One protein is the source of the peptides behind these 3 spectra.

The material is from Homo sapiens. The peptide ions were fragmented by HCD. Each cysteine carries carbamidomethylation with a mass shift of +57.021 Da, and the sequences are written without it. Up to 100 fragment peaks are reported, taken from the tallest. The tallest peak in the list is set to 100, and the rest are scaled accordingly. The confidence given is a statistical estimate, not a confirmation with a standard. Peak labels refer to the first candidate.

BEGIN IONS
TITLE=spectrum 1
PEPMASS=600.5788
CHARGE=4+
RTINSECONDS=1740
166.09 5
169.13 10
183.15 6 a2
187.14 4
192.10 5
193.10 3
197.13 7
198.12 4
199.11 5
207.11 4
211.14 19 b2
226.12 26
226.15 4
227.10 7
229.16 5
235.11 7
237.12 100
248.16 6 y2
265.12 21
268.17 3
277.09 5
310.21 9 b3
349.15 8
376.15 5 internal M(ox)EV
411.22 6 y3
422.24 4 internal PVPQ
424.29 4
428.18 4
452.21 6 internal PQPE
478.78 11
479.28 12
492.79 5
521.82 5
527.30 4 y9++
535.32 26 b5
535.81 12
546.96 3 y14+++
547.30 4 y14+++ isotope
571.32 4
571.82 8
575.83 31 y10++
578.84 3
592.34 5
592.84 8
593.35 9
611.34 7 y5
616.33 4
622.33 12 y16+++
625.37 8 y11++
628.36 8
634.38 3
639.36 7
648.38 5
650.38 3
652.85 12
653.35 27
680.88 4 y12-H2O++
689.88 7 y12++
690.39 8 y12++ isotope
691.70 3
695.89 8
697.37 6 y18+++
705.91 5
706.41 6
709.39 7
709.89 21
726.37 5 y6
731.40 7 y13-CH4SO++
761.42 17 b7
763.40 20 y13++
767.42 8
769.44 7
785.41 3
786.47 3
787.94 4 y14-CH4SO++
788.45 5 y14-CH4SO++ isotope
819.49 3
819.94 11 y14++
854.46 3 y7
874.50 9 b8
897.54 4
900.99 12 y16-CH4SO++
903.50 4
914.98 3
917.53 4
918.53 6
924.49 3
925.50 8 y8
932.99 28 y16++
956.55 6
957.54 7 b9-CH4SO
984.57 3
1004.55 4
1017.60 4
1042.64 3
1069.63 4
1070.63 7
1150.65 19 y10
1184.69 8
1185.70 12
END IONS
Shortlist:
1) LPVPQPEIM(ox)EVPKAKDTVYTK - 0.99

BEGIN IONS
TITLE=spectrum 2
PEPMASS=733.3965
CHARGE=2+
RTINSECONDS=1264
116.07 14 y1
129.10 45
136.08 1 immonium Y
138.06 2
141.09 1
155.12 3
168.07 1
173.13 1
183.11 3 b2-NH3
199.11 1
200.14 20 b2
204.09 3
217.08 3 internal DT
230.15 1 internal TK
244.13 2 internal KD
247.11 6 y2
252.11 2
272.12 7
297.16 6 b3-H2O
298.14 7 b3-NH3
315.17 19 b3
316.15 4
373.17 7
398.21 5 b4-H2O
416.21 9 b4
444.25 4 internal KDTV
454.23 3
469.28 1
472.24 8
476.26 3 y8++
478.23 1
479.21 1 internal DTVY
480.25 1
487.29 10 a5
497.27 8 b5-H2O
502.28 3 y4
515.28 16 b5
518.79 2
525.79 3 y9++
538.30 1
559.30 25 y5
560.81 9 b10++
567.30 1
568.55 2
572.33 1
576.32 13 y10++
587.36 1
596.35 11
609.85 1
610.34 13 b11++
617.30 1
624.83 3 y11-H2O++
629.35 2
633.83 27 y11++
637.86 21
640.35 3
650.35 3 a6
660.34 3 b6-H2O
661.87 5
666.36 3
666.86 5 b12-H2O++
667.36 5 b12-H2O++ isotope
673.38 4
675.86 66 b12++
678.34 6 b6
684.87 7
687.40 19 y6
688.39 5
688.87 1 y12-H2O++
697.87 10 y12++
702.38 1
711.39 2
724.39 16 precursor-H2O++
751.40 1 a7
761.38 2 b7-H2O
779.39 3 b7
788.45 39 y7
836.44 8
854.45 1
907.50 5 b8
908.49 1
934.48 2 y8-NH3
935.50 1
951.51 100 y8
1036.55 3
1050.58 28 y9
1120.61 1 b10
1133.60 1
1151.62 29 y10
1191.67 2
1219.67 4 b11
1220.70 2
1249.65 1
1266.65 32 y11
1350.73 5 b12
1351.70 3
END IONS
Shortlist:
1) AKDTVYTKGRVMP - 0.99

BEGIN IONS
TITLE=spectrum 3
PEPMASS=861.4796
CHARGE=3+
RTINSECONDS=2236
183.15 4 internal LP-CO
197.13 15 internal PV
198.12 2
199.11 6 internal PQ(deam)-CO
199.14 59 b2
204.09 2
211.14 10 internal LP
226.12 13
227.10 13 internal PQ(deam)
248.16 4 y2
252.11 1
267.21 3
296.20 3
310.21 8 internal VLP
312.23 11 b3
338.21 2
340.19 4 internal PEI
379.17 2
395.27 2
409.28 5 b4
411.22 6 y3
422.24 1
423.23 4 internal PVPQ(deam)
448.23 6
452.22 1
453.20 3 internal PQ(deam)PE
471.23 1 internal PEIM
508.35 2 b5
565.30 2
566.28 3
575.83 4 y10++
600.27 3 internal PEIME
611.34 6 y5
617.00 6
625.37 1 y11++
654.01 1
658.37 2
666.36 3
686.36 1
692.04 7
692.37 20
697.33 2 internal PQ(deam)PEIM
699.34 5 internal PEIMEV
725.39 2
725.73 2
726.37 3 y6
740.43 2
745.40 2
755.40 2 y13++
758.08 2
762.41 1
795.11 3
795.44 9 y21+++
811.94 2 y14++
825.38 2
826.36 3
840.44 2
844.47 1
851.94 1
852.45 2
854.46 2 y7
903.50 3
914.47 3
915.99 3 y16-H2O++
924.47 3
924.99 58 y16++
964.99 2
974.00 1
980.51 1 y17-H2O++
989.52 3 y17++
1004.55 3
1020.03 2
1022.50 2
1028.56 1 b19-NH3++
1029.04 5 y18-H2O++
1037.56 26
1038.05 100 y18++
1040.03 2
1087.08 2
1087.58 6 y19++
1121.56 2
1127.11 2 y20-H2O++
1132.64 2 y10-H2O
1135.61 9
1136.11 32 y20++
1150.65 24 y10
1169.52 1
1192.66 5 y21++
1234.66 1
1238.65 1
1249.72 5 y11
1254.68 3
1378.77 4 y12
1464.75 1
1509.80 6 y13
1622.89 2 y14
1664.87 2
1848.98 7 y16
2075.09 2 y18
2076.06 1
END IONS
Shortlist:
1) VVLPVPQ(deam)PEIMEVPKAKDTVYTK - 0.99

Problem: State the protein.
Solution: Beta-casein (CSN2, P05814).

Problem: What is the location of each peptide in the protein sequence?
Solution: VVLPVPQPEIMEVPKAKDTVYTK (89-111), LPVPQPEIMEVPKAKDTVYTK (91-111), AKDTVYTKGRVMP (104-116).

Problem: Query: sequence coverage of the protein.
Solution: A total of 28 of 226 residues (12%).